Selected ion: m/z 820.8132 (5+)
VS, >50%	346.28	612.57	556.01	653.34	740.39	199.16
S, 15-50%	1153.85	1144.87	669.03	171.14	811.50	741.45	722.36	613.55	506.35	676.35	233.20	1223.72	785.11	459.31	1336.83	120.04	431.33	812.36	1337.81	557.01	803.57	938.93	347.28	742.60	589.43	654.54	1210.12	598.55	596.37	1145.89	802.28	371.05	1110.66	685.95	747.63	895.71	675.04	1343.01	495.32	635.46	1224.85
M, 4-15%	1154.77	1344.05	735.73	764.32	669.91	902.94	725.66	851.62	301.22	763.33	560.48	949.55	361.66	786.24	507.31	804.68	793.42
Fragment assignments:
- immonium F, 120.04
- a2, 171.14
- b2, 199.16
- b3, 346.28
- a4, 431.33
- b4, 459.31
- y4, 495.32
- y5, 596.37
- y6, 653.34
- y6 iso1, 654.54
- y7-H2O, 722.36
- y7, 740.39
- y7 iso1, 741.45
- b14^2, 785.11
- y8-H2O, 793.42
- y8, 811.50
- y8 iso1, 812.36
- y23^2, 1153.85
- y24^2, 1210.12
First choice: VVFLPNYNVSHAQVIIPASDLSQHISTAGTEASGTSNM(+15.99)K (very likely)
Precursor error: -0.6 ppm
Explained intensity: 41%
Bond coverage: 11 of 38
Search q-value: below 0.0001
Neutral mass: 4099.030 Da
Order taken from the database: P5-V14, P17-E31, S36-K39

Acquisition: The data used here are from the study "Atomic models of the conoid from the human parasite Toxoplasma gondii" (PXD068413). Sample origin: Toxoplasma gondii. Cryo-EM structures of the Toxoplasma gondii conoid complexes were determined and conoid proteins identified. Proteomics of isolated conoid preparations (gel-separated, pooled sections) supported protein identification; a single run is deposited. Digestion enzyme: trypsin. Acquisition was done on Orbitrap Eclipse. Fragments were measured at unit resolution, so match them within 0.5 m/z.